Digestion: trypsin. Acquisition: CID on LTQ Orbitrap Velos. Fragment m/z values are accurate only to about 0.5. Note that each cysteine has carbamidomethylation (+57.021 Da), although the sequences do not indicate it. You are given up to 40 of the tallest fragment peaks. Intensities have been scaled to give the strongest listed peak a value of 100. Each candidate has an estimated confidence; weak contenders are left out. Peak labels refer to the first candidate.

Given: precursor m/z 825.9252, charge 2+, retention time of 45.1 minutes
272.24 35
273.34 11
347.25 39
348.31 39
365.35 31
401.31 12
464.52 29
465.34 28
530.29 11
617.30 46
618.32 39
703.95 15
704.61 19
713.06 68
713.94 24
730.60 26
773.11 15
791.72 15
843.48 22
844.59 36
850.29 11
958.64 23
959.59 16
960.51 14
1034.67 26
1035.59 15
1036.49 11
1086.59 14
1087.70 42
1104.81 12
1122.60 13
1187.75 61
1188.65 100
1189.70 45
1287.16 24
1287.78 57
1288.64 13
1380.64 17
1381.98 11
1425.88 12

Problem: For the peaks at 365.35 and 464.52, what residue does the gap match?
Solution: Delta = 99.17; match: valine (V) (residue mass 99.07).

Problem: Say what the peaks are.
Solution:
* 272.24 = y2 +PR
* 401.31 = y3 +E
* 530.29 = y4 +E
* 617.30 = y5 +S
* 730.60 = y6 +L
* 843.48 = y7 +L
* 958.64 = y8 +D
* 1086.59 = y9 +Q
* 1187.75 = y10 +T
* 365.35 = b3 +NIH
* 464.52 = b4 +V
* 1034.67 = b9
* 347.25 = b3-H2O
* 348.31 = b3-NH3
* 1104.81 = b10-NH3
* 959.59 = y8 13C
* 1035.59 = b9 13C

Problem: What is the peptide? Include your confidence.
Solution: NIHVTQDLLSEEPR - very strong

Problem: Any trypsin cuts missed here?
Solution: No site was missed.

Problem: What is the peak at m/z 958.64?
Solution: m/z: 958.64 | Ion: y8 | Description: the last 8 residues (DLLSEEPR), charge 1+

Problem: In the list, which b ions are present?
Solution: b3, b4 and b9.

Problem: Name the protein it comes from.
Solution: Leucine-rich repeat-containing protein 51 (LRRC51, A0A8D0W330), residues 22 to 35; the same sequence is also encoded elsewhere (other genes: 3).